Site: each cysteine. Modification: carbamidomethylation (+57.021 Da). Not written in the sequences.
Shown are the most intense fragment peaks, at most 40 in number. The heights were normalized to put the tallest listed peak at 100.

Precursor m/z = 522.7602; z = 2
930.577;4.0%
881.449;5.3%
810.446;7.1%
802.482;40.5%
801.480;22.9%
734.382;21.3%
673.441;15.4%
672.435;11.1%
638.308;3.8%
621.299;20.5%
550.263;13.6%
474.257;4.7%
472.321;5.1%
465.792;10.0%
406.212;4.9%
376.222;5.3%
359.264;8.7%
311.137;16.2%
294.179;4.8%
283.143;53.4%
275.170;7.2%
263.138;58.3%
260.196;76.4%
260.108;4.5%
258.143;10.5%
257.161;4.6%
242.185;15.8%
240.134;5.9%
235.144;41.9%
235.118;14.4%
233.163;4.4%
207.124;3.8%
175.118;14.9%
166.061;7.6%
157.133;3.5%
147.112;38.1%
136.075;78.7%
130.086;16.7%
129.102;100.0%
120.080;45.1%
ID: YFLAGSMQK - almost certain
Calculated monoisotopic mass: 1043.5110 Da | Mass error: -4.9 ppm | Bonds covered: 7 of 8 | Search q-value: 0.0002 | Protein: Spermatogenesis- and oogenesis-specific basic helix-loop-helix-containing protein 2 (Sohlh2, Q9D489) | Residues: 30-38 | Order not shown by the fragments: G5-S6
Labelled peaks: 147.112 [y1], 275.170 [y2], 406.212 [y3], 550.263 [y5], 621.299 [y6], 734.382 [y7], 881.449 [y8], 311.137 [b2], 129.102 [y1-H2O], 130.086 [y1-NH3], 257.161 [y2-H2O], 258.143 [y2-NH3], 283.143 [a2], 120.080 [imm. F], 136.075 [imm. Y]

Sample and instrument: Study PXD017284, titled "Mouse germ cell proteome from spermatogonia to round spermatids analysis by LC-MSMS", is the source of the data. The origin of the sample is Mus musculus. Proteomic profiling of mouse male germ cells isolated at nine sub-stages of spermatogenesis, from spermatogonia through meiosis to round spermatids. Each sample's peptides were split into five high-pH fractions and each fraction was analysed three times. The sample: material: male germ cells; fraction: fraction 5. Enzyme used for proteolysis: trypsin. For these measurements the instrument was Q Exactive HF and fragmentation was done by HCD.